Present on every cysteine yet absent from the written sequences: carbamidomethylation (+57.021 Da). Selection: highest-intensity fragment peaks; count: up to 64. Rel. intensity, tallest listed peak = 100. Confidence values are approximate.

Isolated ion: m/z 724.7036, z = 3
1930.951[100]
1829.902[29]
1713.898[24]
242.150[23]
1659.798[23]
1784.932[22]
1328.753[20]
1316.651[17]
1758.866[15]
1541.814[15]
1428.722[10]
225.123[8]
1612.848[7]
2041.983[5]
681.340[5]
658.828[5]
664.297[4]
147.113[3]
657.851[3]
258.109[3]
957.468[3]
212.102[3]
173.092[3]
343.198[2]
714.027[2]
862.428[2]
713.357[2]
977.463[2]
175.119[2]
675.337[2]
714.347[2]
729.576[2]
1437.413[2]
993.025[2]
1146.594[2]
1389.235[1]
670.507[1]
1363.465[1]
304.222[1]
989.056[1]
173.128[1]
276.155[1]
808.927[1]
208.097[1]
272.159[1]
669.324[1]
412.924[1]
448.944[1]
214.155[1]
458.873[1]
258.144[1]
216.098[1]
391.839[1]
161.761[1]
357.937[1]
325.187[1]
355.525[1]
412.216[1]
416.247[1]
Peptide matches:
1. LQTAVSQQPNKDVVEQMEK (very strong, 99%)
PTMs: none
Chemical formula: C91H154N26O33S
Mass error: -0.1 ppm
From protein: Kinectin (Ktn1, Q61595)
Position in protein: 720-738
Neutral mass: 2171.089 Da
Stretches of unproven order: L1-Q2, S6-Q8, P9-K11, E15-M17
Matched peaks: [(147.113, "y1"), (173.092, "TA internal"), (212.102, "PN internal"), (214.155, "a2"), (216.098, "SQ internal"), (225.123, "b2-17"), (242.150, "b2"), (258.109, "EQ internal"), (258.144, "y2-18"), (272.159, "TAV internal"), (276.155, "y2"), (325.187, "b3-18"), (343.198, "b3"), (658.828, "y11^2"), (664.297, "y5"), (714.347, "y12-17^2"), (862.428, "y7"), (957.468, "y17-17^2"), (977.463, "y8"), (1316.651, "y11"), (1659.798, "y14"), (1758.866, "y15"), (1829.902, "y16"), (1930.951, "y17"), (2041.983, "y18-17")]

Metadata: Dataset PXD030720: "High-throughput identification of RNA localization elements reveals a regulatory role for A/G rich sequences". The biological source of the sample is Mus musculus. Recorded for this sample: material: RNA pull-down eluate from differentiated neuronal cell lysate; extract: desthiobiotinylated RNA affinity purification. Digestion of the proteins employed trypsin. Measured on Q Exactive HF. Note that fragments of known charge are reported as if singly charged.